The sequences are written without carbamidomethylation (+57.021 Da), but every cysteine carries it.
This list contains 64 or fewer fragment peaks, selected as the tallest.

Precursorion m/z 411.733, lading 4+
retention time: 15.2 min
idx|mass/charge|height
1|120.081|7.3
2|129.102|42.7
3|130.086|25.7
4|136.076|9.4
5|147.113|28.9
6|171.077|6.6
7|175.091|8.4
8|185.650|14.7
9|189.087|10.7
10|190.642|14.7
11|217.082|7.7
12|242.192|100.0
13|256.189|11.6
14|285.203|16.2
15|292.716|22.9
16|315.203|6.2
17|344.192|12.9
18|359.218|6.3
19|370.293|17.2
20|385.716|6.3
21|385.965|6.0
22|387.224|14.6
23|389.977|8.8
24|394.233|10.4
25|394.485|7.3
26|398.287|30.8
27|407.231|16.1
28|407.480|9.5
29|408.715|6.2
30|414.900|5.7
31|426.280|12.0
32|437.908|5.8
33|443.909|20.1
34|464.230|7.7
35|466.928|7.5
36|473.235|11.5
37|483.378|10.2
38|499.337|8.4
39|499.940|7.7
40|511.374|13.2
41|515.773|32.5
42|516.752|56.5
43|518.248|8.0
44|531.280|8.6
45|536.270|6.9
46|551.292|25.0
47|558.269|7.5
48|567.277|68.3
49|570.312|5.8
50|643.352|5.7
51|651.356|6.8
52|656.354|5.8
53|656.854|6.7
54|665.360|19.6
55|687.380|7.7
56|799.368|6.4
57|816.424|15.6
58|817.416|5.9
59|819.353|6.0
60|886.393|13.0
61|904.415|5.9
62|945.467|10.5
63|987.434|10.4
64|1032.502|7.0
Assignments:
567.28: y10(2+)
516.75: y9(2+)
129.10: y1-H2O
398.29: b3
147.11: y1
130.09: y1-NH3
443.91: b11(3+)
665.36: b11(2+)
370.29: a3
285.20: b2
407.23: parent-H2O(4+)
816.42: y7
190.64: b3-H2O(2+)
511.37: b4
344.19: y6(2+)
256.19: b4(2+)
473.24: y8(2+)
189.09: int. TS
945.47: y8
483.38: a4
407.48: parent-NH3(4+)
217.08: int. SE
499.94: b13(3+)
464.23: y8-H2O(2+)
687.38: y6
558.27: y10-H2O(2+)
1032.50: y9
656.85: b11-NH3(2+)
171.08: int. TS-H2O
315.20: y3
408.72: y7(2+)
656.35: b11-H2O(2+)
414.90: b10(3+)
Putative peptide: RKLITSEEERSPAK 0.99
Elemental formula: C69H122N22O24 | Calculated monoisotopic mass: 1642.9002 Da | Share of listed intensity explained: 57% | Protein match: TP53-binding protein 1 (TP53BP1, Q12888) | Residues: 1668-1681

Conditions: In terms of species, the sample is from Homo sapiens. Sample details: strain: U2OS; treatment: untreated; time: 0 h; extract: His10-SUMO-2 conjugate purification (denaturing). Digestion: trypsin. Ion dissociation was performed by HCD.